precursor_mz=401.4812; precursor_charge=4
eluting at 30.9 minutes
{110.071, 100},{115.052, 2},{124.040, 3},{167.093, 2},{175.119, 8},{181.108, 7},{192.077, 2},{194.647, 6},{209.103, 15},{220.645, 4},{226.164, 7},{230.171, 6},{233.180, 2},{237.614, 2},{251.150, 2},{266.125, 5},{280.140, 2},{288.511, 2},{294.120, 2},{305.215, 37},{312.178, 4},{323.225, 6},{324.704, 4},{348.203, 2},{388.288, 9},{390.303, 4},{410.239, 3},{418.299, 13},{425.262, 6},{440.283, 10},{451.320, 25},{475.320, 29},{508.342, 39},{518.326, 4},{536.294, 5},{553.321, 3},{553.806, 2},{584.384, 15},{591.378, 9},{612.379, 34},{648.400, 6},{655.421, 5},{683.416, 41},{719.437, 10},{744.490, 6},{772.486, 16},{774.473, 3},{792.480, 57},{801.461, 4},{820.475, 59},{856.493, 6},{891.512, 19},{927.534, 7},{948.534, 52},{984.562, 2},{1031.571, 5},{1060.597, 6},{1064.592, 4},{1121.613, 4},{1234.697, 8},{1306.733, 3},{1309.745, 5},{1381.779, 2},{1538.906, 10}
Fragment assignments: {"110.071": "imm(H)", "820.475": "b5", "792.480": "a5", "948.534": "b7", "683.416": "b4", "508.342": "y2", "305.215": "tag ion", "612.379": "b3", "475.320": "b2", "451.320": "y1", "891.512": "b6", "584.384": "a3", "209.103": "int(HA)", "418.299": "b1", "719.437": "y5-CH4SO", "591.378": "y3-CH4SO", "927.534": "y7-CH4SO", "226.164": "y1(2+)", "181.108": "int(HA-CO)", "648.400": "y4-CH4SO", "856.493": "y6-CH4SO", "655.421": "a4", "266.125": "int(GHA)", "1031.571": "b8-CH4SO", "390.303": "a1", "1064.592": "y8-CH4SO", "1121.613": "y9-CH4SO", "280.140": "int(AHA)"}
Possible sequences: {"[+304.2071]-LGHAHAGM[+15.9949]GK[+304.2071]": "fairly confident, 95%", "[+304.2071]-IGHAHSGMGK[+304.2071]": "doubtful, 5%"}
Another sequence also explains some of the peaks.
Modified residues: a TMTpro tag on the N-terminus, oxidation on M8 and a TMTpro tag on K10
Explained intensity: 79%
Backbone bonds with an ion: 9 of 9
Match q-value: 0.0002
Protein match: Synapsin-3 (Syn3, O70441)
Residues: 248-257
Taxon: Rattus norvegicus
Observed mass: 1601.896 Da

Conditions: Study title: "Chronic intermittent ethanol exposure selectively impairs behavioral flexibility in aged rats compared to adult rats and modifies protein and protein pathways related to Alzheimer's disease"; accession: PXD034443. Biological source: Rattus norvegicus. Hippocampus homogenized in 8 M urea/HEPES by sonication, reduced with TCEP, alkylated with iodoacetamide, trypsin digested; TMTpro labelled, fractionated, phosphopeptides enriched for phospho runs; analysed on Q Exactive HF. The protein sample was treated with trypsin for digestion. MS used: Q Exactive HF.